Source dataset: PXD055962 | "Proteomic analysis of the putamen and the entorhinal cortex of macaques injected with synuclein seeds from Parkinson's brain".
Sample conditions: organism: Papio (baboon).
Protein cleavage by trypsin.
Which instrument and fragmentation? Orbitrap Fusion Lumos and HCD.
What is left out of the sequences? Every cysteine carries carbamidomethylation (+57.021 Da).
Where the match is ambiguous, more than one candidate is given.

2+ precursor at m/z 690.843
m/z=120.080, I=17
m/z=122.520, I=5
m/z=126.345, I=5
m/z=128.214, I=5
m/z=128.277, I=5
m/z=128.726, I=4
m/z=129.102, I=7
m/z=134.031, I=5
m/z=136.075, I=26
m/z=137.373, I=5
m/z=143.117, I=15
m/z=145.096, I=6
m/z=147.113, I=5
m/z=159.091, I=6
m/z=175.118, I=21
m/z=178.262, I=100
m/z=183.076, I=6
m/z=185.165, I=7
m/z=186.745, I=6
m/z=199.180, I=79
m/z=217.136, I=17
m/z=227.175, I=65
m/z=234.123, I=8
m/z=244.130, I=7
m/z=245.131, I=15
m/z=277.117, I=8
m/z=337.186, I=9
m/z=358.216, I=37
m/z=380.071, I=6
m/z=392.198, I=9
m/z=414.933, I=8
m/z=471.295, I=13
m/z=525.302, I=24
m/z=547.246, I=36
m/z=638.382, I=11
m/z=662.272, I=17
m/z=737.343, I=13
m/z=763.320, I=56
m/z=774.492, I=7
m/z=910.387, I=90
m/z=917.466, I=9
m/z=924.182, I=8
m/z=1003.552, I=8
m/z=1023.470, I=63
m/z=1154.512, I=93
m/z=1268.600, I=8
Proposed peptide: IIMLFTDGGEER, 0.99
Intensity explained: 64%; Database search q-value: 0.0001; Protein: Calcium voltage-gated channel auxiliary subunit alpha2delta 1 (CACNA2D1, A0A8I5NNI7); Protein positions: 357-368; Observed mass: 1379.671 Da; Residues the ladder does not order: G8-E11
Annotated peaks: immonium F at 120.080 | y1 at 175.118 | a2 at 199.180 | int. IM-CO at 217.136 | b2 at 227.175 | int. IM at 245.131 | b3 at 358.216 | int. MLF at 392.198 | b4 at 471.295 | y5 at 547.246 | y6 at 662.272 | y7 at 763.320 | y8 at 910.387 | y9 at 1023.470 | y10 at 1154.512